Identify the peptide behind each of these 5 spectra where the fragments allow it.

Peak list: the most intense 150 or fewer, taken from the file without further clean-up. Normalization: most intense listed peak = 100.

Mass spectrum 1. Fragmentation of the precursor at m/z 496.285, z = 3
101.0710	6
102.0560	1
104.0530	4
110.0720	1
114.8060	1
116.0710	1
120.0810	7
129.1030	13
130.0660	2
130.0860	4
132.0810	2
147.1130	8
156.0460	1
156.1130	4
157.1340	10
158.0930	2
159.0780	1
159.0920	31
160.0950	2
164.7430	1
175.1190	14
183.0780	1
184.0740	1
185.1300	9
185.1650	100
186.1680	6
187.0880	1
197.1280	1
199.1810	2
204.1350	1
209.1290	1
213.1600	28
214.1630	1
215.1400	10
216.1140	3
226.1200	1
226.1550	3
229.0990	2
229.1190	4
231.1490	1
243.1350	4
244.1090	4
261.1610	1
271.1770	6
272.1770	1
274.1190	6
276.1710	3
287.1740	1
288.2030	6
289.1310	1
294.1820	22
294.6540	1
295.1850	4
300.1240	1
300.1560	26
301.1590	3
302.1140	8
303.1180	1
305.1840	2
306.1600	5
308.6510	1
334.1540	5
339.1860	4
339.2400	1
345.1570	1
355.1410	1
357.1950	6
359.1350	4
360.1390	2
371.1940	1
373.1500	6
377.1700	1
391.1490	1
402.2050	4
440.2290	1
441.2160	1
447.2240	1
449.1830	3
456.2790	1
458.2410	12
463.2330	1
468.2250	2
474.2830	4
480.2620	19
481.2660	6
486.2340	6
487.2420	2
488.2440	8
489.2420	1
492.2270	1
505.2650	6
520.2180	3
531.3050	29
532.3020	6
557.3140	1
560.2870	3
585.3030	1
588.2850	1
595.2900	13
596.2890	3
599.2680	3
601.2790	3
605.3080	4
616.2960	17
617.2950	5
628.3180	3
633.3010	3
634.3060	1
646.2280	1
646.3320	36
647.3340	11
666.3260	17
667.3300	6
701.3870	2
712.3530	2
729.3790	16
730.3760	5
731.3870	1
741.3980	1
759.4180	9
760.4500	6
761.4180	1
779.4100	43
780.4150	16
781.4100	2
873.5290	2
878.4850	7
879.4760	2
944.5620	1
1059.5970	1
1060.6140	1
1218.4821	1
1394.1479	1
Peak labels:
y1 +K 147.1130
y2 +G 204.1350
y3 +T 305.1840
y7 760.4500
y8 +I 873.5290
y9 +A 944.5620
y10 +D 1059.5970
b2 +IE 243.1350
y1-H2O 129.1030
y1-NH3 130.0860
y3-H2O 287.1740
a2 215.1400
imm E 102.0560
Proposed peptides:
1) IEAIDAILDKVTGK picked at isotope +1	75%

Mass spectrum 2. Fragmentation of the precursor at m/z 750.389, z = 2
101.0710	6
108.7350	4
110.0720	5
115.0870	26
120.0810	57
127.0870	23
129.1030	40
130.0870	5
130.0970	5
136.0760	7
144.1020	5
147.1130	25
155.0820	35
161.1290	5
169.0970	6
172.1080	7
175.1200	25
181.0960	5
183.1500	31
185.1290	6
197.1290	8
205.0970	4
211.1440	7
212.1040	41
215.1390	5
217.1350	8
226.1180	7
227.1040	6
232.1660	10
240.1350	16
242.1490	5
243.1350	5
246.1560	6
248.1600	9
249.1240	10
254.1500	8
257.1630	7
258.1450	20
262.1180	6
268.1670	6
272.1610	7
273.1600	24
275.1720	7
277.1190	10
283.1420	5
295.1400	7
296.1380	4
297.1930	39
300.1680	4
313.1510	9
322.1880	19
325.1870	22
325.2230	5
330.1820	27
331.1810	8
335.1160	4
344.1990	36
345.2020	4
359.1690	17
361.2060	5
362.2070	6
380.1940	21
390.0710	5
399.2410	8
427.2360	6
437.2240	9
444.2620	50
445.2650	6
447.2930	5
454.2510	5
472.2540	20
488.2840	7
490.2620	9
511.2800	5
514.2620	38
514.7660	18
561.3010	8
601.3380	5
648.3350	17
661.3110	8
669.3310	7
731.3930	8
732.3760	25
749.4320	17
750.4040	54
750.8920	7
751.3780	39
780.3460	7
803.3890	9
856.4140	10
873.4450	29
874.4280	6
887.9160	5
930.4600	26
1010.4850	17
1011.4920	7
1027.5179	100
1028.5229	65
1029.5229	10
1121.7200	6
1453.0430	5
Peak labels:
y1 +K 147.1130
y2 +T 248.1600
y4 +NQ 490.2620
y5 +A 561.3010
y6 +S 648.3350
y8 +PQ 873.4450
y8++ 437.2240
y9 +G 930.4600
y10 +P 1027.5179
y10++ 514.2620
b2 +FG 205.0970
b3 +G 262.1180
b4 +P 359.1690
b5 +L 472.2540
y1-H2O 129.1030
y1-NH3 130.0870
y8-NH3 856.4140
y10-NH3 1010.4850
b5-H2O 454.2510
a5 444.2620
int(GGP) 212.1040
int(GPL) 268.1670
int(GPQ) 283.1420
int(PQS-H2O) 295.1400
int(PQS) 313.1510
int(GGPL) 325.1870
int(PGPQ) 380.1940
imm Q 101.0710
imm F 120.0810
a5 isotope 445.2650
y10++ isotope 514.7660
y10-NH3 isotope 1011.4920
y10 isotope 1028.5229
y10 2nd isotope 1029.5229
Proposed peptides:
1) FGGPLPGPQSANQTK picked at isotope +1	99%

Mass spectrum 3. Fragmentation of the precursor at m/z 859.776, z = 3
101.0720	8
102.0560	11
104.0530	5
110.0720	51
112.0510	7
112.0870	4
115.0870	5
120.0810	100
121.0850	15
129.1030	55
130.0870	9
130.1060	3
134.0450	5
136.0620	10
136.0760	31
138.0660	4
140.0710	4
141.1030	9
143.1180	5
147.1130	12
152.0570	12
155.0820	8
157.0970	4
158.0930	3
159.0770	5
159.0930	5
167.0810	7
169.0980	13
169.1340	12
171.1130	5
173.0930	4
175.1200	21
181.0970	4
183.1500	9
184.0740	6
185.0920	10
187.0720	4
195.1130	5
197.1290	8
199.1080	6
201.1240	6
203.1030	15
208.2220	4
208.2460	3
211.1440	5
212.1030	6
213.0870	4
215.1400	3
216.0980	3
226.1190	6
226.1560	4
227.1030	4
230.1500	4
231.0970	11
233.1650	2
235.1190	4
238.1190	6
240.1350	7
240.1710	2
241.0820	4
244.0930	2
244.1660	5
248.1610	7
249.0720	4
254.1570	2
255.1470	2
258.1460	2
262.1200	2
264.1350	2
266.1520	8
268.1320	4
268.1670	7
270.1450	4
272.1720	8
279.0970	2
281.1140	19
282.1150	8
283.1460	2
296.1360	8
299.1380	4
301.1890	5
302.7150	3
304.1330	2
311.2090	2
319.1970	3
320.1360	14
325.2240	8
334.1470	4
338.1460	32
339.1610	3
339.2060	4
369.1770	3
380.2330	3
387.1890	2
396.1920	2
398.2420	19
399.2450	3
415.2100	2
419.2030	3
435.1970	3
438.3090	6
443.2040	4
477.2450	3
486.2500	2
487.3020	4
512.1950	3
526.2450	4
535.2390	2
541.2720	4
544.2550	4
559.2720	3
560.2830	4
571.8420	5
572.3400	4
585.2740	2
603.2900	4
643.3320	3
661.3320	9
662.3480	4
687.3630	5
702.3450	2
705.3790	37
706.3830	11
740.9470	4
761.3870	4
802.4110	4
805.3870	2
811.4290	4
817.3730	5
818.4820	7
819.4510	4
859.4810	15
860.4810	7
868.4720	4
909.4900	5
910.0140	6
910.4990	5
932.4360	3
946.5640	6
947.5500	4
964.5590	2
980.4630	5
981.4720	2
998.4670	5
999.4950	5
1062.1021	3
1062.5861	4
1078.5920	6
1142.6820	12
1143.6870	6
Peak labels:
y1 +K 147.1130
y2 +T 248.1610
y3 +A 319.1970
y7 705.3790
y9 +KI 946.5640
y11 +PV 1142.6820
y11++ 571.8420
y15++ 740.9470
b3 +EAH 338.1460
b4 +P 435.1970
b6 +PA 603.2900
y1-H2O 129.1030
y1-NH3 130.0870
y2-H2O 230.1500
y3-H2O 301.1890
y7-H2O 687.3630
b3-H2O 320.1360
b6-H2O 585.2740
b10-H3PO4 998.4670
a1 102.0560
a2 173.0930
int(PPA) 266.1520
int(PGL) 268.1670
int(PVK) 325.2240
int(PGLA) 339.2060
int(PSTT) 387.1890
int(PVKI) 438.3090
int(PPAPN) 477.2450
int(PSTTAT) 559.2720
imm H 110.0720
y1-H2O isotope 130.1060
y11++ isotope 572.3400
y7 isotope 706.3830
y11 isotope 1143.6870
Proposed peptides:
1) EAHPPAPNTT(ph)PGLAPVKIPSTTATK picked at isotope +1	70%
2) EAHPPAPNT(ph)TPGLAPVKIPSTTATK picked at isotope +1	20%
Same sequence; the site is what is uncertain.

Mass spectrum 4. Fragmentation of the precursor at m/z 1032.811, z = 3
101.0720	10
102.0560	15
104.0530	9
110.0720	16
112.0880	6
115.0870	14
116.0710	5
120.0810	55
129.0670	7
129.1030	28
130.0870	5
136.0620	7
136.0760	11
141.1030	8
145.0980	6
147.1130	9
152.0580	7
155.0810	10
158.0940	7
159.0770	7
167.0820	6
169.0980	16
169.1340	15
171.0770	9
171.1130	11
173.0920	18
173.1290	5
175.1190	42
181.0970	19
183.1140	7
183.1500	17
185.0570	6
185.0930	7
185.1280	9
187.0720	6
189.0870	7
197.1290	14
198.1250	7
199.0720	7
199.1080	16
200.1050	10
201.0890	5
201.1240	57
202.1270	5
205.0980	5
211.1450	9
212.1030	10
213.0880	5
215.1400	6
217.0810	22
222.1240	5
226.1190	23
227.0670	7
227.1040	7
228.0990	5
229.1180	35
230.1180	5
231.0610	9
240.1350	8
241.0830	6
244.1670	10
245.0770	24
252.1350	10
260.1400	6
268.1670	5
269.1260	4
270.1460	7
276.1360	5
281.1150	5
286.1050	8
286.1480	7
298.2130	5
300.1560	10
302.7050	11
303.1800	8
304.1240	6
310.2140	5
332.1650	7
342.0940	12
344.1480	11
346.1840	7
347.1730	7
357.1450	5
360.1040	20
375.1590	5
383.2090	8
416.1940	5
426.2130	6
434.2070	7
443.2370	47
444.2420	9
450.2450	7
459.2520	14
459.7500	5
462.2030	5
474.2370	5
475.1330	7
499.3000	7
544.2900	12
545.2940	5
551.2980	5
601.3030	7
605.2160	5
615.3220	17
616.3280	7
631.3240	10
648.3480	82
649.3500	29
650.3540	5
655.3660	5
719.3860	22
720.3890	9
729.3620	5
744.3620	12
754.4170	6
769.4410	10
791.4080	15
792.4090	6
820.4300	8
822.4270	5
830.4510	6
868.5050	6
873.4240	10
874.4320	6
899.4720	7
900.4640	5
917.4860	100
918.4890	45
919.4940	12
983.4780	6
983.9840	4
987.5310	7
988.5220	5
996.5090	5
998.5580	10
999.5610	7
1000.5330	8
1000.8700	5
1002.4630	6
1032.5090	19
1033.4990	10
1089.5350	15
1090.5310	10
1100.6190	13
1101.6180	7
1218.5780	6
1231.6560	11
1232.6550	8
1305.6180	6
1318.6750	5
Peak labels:
y1 +R 175.1190
y2 +Q 303.1800
y3 +F 450.2450
y4 +T 551.2980
y5 +P 648.3480
y6 +A 719.3860
y7 +T 820.4300
y8 +P 917.4860
y8++ 459.2520
y10 +GD 1089.5350
y11 +E 1218.5780
y12 +S 1305.6180
b2 +TD 217.0810
b4 +SA 375.1590
b7 +FLR 791.4080
b9 +PV 987.5310
b10 +L 1100.6190
b11 +M 1231.6560
b12 +S 1318.6750
y1-NH3 158.0940
y2-NH3 286.1480
y5-NH3 631.3240
y8-H2O 899.4720
y8-NH3 900.4640
b2-H2O 199.0720
b3-H2O 286.1050
b4-H2O 357.1450
b19-H3PO4++ 983.4780
a2 189.0870
int(PTA-H2O) 252.1350
int(PTA) 270.1460
int(PVL) 310.2140
int(LMS) 332.1650
int(PTFQ) 474.2370
int(PVLMSS) 615.3220
imm Q 101.0720
imm E 102.0560
imm M 104.0530
imm R-NH3 112.0880
imm F 120.0810
y8++ isotope 459.7500
int(PVLMSS) isotope 616.3280
y5 isotope 649.3500
y5 2nd isotope 650.3540
y6 isotope 720.3890
b7 isotope 792.4090
y8 isotope 918.4890
y8 2nd isotope 919.4940
b19-H3PO4++ isotope 983.9840
y10 isotope 1090.5310
b10 isotope 1101.6180
b11 isotope 1232.6550
Proposed peptides:
1) TDSAFLRPVLMSSAS(ph)FSEGDPTAPTFQR picked at isotope +1	30%
2) TDSAFLRPVLMS(ph)SASFSEGDPTAPTFQR picked at isotope +1	30%
3) TDSAFLRPVLMSS(ph)ASFSEGDPTAPTFQR picked at isotope +1	30%
4) TDSAFLRPVLMSSASFS(ph)EGDPTAPTFQR picked at isotope +1	5%
Same sequence; the site is what is uncertain.

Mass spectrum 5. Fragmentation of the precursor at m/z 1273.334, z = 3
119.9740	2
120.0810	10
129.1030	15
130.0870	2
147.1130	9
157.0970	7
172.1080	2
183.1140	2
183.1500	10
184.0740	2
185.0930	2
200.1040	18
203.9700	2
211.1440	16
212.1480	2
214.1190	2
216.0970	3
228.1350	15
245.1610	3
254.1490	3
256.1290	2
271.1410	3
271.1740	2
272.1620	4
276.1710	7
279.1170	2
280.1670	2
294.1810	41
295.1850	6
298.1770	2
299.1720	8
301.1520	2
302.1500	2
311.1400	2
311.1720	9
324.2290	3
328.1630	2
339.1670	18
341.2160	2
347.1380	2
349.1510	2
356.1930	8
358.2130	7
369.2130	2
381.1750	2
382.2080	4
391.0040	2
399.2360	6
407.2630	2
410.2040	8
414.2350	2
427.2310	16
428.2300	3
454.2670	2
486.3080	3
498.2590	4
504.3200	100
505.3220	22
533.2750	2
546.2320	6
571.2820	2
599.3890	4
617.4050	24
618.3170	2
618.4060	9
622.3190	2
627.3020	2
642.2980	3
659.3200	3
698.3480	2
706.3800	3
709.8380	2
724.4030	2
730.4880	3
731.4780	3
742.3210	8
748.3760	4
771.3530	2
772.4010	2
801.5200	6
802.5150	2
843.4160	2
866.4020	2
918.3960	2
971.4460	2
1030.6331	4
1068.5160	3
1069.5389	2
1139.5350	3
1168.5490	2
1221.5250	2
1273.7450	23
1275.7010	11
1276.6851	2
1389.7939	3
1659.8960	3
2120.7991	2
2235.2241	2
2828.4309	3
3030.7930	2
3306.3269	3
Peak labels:
y1 +K 147.1130
y2 +F 294.1810
y3 +I 407.2630
y4 +P 504.3200
y5 +L 617.4050
y6 +I 730.4880
y7 +A 801.5200
y9 +TQ 1030.6331
y11 +NM 1275.7010
b2 +GV 157.0970
b3 +A 228.1350
b4 +Q 356.1930
b5 +A 427.2310
b8 +PSI 724.4030
b12 1168.5490
y1-NH3 130.0870
y2-H2O 276.1710
y4-H2O 486.3080
b4-NH3 339.1670
b5-NH3 410.2040
b8-H2O 706.3800
a2 129.1030
a5 399.2360
int(AQ-CO) 172.1080
int(LP-CO) 183.1500
int(PS) 185.0930
int(AQ) 200.1040
int(LP) 211.1440
int(NV) 214.1190
int(TN) 216.0970
int(SIA-H2O) 254.1490
int(APS) 256.1290
int(AQA) 271.1410
int(SIA) 272.1620
int(MF) 279.1170
int(PSI-H2O) 280.1670
int(PSI) 298.1770
int(VAQ) 299.1720
int(TQA) 301.1520
int(ILP) 324.2290
int(LIN) 341.2160
int(NMT) 347.1380
int(PIF) 358.2130
int(APSI) 369.2130
int(TQAI) 414.2350
int(PSIAE) 498.2590
int(PSIAEE) 627.3020
imm F 120.0810
int(LP) isotope 212.1480
y2 isotope 295.1850
b5 isotope 428.2300
y4 isotope 505.3220
y5 isotope 618.4060
Proposed peptides:
1) GVAQAPSIAEEDINVMFATNVTGLINMTQAILPIFK picked at isotope +1	40%
2) GVAQAPSIAEEDINVMFATNVTGLIN(deam)MTQAILPIFK	25%
3) GVAQAPSIAEEDINVMFATN(deam)VTGLINMTQAILPIFK	10%
4) GVAQAPSIAEEDIN(deam)VMFATNVTGLINMTQAILPIFK	10%
Either deamidation, or the instrument picked a heavier isotope.

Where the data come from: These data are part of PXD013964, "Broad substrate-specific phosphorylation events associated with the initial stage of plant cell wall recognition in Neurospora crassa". Taxonomy: Neurospora crassa. Cleavage enzyme: trypsin. The instrument in this experiment was Q Exactive.